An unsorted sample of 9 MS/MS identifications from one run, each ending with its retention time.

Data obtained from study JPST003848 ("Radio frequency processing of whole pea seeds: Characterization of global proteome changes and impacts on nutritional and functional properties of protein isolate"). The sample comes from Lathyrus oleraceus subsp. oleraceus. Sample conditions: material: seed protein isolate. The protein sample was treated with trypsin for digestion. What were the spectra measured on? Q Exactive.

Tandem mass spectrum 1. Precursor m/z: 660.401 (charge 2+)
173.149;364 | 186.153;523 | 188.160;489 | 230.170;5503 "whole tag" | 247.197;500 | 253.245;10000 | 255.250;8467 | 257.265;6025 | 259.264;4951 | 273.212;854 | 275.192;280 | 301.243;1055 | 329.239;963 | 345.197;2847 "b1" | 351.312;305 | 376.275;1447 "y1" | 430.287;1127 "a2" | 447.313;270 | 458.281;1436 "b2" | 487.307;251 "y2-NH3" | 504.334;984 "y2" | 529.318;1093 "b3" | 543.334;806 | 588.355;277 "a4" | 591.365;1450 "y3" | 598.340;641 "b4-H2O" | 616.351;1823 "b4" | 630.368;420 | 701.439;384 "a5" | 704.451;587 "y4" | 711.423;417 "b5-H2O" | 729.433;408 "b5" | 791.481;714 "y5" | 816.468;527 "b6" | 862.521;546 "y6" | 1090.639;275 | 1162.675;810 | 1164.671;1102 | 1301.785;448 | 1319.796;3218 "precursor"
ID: (tmt)-DIASISQK(tmt)
How sure: 0.99
RT: 43.4 min

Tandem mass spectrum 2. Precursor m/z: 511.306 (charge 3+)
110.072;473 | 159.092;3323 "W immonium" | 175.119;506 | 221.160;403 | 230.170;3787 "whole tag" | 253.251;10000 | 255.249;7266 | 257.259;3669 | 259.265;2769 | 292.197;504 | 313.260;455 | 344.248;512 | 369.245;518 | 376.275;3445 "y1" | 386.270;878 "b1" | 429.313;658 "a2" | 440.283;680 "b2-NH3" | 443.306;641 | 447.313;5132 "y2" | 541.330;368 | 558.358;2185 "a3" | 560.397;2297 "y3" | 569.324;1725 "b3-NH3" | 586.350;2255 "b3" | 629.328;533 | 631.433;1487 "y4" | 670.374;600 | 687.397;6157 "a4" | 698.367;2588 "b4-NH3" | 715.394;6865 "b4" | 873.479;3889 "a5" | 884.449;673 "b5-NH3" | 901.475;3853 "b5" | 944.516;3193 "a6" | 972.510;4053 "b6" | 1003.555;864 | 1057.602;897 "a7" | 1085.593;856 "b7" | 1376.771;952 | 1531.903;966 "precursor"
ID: (tmt)-RAEEWALAK(tmt)
How sure: 0.99
RT: 41.1 min

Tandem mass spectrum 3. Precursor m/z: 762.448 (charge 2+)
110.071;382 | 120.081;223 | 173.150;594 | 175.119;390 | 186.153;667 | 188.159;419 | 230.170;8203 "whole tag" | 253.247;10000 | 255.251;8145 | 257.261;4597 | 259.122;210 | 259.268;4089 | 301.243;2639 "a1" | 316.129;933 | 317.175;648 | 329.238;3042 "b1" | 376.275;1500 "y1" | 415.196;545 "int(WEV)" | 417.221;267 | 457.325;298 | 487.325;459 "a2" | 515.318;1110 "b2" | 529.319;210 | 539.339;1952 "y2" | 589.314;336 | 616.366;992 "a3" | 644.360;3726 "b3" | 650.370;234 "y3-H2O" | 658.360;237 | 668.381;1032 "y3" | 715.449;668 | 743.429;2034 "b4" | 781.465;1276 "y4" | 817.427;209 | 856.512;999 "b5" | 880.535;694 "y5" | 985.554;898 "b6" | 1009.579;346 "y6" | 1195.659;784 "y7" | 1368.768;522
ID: (tmt)-VWEVIEYK(tmt)
How sure: 0.99
RT: 69.3 min

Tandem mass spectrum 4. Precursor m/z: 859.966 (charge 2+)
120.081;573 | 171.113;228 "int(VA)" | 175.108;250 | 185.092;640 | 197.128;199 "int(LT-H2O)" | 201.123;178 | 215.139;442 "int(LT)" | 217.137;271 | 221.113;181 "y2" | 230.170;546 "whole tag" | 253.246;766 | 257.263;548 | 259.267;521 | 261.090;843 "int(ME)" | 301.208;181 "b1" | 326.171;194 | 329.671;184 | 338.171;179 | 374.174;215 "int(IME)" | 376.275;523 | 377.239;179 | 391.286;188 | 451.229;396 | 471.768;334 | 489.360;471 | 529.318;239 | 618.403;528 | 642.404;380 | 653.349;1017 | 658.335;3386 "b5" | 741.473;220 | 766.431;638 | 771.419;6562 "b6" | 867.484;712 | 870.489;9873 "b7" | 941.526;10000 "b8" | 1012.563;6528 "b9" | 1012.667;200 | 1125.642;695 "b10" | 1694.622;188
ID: (tmt)-AANGDIVAAIMELTT
How sure: 0.99
RT: 103.1 min

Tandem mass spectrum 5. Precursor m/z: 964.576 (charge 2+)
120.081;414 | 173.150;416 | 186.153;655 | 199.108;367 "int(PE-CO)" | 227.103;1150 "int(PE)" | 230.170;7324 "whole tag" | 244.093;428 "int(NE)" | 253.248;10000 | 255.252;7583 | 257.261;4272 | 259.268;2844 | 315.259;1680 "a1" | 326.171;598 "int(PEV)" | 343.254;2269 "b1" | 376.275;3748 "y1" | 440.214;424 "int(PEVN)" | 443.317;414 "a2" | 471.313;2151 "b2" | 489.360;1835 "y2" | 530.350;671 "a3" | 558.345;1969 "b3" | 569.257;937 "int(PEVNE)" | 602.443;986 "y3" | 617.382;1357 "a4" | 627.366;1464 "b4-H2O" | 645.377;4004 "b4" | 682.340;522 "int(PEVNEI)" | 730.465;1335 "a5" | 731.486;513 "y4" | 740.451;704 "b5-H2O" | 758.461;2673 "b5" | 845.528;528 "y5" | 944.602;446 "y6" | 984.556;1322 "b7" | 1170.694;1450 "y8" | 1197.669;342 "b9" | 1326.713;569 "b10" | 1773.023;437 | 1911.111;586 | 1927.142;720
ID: (tmt)-LQSSLPEVNEIIK(tmt)
How sure: 0.99
RT: 69.5 min

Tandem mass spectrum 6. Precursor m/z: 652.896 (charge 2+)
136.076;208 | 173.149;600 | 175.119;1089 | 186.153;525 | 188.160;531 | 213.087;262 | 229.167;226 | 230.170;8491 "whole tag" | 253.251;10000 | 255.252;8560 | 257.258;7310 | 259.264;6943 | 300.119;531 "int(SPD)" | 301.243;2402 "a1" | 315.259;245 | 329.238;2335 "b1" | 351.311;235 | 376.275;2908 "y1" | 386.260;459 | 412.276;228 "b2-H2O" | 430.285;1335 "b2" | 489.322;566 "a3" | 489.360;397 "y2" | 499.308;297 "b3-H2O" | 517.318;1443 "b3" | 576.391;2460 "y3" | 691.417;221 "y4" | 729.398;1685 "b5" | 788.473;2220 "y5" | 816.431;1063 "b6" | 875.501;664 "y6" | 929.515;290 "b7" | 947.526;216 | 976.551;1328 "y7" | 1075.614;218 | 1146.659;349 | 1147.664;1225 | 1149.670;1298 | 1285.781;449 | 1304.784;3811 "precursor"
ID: (tmt)-VTSPDSIK(tmt)
How sure: 0.99
RT: 40.7 min

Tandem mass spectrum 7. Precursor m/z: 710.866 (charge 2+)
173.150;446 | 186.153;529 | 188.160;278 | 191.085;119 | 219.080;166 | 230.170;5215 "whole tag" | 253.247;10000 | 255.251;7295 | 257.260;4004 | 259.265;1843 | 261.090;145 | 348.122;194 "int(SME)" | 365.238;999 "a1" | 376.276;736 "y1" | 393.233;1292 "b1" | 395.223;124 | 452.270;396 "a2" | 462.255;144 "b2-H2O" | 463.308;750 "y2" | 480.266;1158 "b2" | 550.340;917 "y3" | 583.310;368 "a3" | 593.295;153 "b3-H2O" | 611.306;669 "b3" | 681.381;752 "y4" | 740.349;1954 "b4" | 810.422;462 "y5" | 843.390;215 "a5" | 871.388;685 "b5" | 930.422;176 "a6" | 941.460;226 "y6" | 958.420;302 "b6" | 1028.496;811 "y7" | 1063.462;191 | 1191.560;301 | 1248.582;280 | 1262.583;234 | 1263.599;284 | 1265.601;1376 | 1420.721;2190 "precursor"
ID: (tmt)-YSMEMSSK(tmt)
How sure: 0.99
RT: 41.1 min

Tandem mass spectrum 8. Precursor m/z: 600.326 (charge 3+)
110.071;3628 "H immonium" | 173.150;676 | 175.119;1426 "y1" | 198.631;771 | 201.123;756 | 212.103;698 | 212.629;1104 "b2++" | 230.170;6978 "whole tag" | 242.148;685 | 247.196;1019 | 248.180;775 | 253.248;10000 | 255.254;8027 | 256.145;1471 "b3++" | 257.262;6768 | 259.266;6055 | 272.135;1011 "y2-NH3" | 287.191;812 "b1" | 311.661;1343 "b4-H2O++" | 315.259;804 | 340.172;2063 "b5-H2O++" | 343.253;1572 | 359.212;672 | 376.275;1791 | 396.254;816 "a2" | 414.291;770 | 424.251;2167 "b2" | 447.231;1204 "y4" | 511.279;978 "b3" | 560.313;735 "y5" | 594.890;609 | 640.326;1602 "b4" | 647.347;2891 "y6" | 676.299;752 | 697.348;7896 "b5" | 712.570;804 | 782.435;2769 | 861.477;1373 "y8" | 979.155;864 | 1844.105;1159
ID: (tmt)-GHSEGIQTLSLSANR
How sure: 0.99
RT: 36.7 min

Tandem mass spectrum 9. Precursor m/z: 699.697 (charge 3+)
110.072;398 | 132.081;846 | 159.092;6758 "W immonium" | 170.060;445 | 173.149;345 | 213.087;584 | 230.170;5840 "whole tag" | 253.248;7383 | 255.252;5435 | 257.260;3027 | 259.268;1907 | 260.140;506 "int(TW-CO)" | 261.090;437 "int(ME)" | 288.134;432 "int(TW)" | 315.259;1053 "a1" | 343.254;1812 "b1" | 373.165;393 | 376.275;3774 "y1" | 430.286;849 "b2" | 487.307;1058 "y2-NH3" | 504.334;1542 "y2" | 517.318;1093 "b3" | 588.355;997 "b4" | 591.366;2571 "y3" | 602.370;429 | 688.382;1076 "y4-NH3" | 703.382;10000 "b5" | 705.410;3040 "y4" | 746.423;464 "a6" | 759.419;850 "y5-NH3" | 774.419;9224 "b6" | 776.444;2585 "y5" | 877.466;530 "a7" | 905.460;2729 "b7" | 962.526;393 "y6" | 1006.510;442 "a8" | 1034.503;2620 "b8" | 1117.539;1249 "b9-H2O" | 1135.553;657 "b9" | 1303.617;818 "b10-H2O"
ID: (tmt)-ISSADAMETWANSQK(tmt)
How sure: 0.99
RT: 58.1 min